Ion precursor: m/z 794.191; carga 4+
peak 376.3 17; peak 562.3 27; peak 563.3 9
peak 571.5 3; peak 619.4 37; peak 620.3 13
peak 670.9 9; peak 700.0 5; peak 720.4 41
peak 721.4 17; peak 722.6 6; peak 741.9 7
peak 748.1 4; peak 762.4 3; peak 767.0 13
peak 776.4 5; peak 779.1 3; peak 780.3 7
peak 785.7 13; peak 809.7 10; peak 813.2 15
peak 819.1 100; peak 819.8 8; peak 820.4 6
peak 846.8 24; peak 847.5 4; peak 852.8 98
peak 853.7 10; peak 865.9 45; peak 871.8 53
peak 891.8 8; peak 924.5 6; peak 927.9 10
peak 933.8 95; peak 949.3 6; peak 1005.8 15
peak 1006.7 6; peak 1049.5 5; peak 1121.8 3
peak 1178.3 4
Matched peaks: 376.3 is y1 | 562.3 is y2 | 619.4 is y3 | 720.4 is y4 | 571.5 is b6^2 | 891.8 is b12^2 | 949.3 is b13^2 | 1005.8 is b14^2 | 670.9 is b14^3 | 767.0 is b18^3 | 1178.3 is b19^2 | 819.1 is b20^3 | 852.8 is b21^3 | 871.8 is b22^3 | 563.3 is y2 13C | 620.3 is y3 13C | 721.4 is y4 13C
Sequence: (tmt)-KTPVK(tmt)EPNSENVDISSGGGVTGWK(tmt), probability 60%; or K(tmt)TPVK(tmt)EPNSENVDISSGGGVTGWK(tmt), probability 35%
Protein: Ras-related protein Rab-10 (RAB10, P61026); Species: Homo sapiens; Precursor neutral mass: 3172.735 Da

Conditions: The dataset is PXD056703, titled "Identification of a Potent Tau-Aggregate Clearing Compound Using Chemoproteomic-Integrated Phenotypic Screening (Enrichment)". Sample origin: Homo sapiens. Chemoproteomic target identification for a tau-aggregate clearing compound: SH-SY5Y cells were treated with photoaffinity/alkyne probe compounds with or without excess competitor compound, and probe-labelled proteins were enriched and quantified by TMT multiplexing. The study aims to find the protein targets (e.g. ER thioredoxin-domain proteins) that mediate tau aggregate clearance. Live SH-SY5Y cells treated with probe (5 µM) ± competitor (25 µM) 30 min; lysis, CuAAC click to biotin-azide, MeOH/CHCl3 precipitation, reduction/alkylation, streptavidin enrichment, on-bead trypsin digestion, TMT labelling, fractionation; Orbitrap Fusion Lumos. Sample conditions: strain: SH-SY5Y; material: cell lysate; extract: streptavidin enrichment of probe-labelled proteins. Peptides were produced with trypsin as the protease. Fragment spectra were generated by CID and measured on Orbitrap Fusion Lumos. MS2 resolution: low (0.5 m/z tolerance).